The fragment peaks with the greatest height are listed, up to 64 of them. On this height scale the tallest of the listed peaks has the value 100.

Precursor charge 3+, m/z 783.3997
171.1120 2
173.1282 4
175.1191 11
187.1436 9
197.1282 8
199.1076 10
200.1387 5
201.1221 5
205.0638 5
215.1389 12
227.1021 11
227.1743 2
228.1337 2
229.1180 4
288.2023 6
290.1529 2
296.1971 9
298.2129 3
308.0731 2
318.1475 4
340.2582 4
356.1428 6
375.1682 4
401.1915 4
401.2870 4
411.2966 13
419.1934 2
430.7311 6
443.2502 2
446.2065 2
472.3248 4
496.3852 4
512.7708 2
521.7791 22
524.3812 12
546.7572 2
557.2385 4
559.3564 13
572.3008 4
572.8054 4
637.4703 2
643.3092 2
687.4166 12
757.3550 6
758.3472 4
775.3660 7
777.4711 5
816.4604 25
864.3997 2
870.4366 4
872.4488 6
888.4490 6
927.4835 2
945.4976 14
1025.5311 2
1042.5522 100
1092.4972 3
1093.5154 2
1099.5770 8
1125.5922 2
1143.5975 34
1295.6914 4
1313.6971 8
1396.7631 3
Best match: LTVEAM[Oxidation]NIM[Oxidation]GITPEEQSALLR
Confidence: 99%
Elemental formula: C99H170N26O35S2
Share of listed intensity explained: 84%
Bonds covered: 16 of 20
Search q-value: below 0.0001
Source protein: Myosin motor domain-containing protein (DPMN_026642, A0A9D4RDQ0)
Location: 229-249
Organism: Dreissena polymorpha
Precursor neutral mass: 2347.177 Da
Explained peaks: y1 = 175.1191; y2 = 288.2023; y3 = 401.2870; y4 = 472.3248; y5 = 559.3564; y6 = 687.4166; y7 = 816.4604; y8 = 945.4976; y9 = 1042.5522; y9++ = 521.7791; y10 = 1143.5975; y10++ = 572.3008; y12 = 1313.6971; b2 = 215.1389; b4 = 443.2502; b7 = 775.3660; b8 = 888.4490; b10 = 1092.4972; y8-H2O = 927.4835; y9-NH3 = 1025.5311; y9-H2O++ = 512.7708; y10-H2O = 1125.5922; y12-H2O = 1295.6914; b2-H2O = 197.1282; b3-H2O = 296.1971; b6-H2O = 643.3092; b7-H2O = 757.3550; b7-NH3 = 758.3472; b8-H2O = 870.4366; a2 = 187.1436; int(GI) = 171.1120; int(TV-CO) = 173.1282; int(TP) = 199.1076; int(NI-CO) = 200.1387; int(TV) = 201.1221; int(M[Oxidation]G) = 205.0638; int(PE) = 227.1021; int(LL) = 227.1743; int(NI) = 228.1337; int(VE) = 229.1180; int(ALL) = 298.2129; int(IM[Oxidation]G) = 318.1475; int(PEE) = 356.1428; int(M[Oxidation]NI) = 375.1682; int(M[Oxidation]GIT) = 419.1934; int(AM[Oxidation]NI) = 446.2065; y10++ M+1 = 572.8054

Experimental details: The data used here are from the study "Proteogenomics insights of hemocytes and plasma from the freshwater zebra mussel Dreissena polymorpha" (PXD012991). Organism of origin: Dreissena polymorpha. Enzymatic digestion was performed using trypsin. Acquisition instrument: Q Exactive.